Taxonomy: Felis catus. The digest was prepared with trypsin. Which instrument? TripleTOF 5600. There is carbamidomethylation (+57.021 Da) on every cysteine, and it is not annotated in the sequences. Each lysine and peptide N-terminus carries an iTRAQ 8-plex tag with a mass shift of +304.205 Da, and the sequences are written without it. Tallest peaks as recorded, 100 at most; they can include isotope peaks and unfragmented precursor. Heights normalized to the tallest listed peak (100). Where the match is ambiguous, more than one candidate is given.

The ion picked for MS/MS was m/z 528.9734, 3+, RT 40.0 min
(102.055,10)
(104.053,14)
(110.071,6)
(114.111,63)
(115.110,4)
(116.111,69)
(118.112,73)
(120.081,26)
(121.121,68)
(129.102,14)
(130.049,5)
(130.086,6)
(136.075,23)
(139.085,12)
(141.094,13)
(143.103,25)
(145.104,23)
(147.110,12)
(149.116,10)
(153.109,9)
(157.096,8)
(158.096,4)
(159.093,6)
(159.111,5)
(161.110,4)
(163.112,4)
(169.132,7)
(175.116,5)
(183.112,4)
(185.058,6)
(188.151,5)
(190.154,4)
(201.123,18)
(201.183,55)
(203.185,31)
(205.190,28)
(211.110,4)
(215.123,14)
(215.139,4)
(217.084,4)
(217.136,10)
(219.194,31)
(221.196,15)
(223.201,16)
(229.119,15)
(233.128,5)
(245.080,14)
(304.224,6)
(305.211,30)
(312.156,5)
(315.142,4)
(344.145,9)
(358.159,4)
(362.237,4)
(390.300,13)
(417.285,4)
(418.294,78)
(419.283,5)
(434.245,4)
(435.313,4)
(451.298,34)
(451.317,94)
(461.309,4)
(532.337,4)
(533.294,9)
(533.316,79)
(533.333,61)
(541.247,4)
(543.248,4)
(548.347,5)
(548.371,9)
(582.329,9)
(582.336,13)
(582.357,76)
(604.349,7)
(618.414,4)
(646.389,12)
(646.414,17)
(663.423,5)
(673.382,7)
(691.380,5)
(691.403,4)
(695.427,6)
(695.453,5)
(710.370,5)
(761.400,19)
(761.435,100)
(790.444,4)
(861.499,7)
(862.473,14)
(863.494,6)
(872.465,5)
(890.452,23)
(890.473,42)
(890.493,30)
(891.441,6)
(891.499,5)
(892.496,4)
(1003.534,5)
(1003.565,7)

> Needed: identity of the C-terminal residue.
Lysine, symbol K.

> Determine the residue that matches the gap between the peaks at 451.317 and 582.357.
The match is methionine (M): gap 131.040, residue mass 131.040.

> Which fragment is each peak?
Imm-E at 102.06, Imm-M at 104.05, reporter at 114.11, reporter at 115.11, reporter at 116.11, reporter at 118.11, reporter at 121.12, tag ion at 305.21, internal-DLD at 344.15, internal-LDE at 358.16, a1 at 390.30, b1 at 418.29, y1 at 451.32, b2 at 533.32, y2 at 582.36, a3 at 618.41, b3 at 646.41, y3 at 695.45, b4 at 761.44, b5-18 at 872.47, b5 at 890.47, b6 at 1003.57

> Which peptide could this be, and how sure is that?
IDLDELMK
Assignment confidence: 99%

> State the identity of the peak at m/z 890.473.
It is b5 at m/z 890.473: the first 5 residues (IDLDE), charge 1+.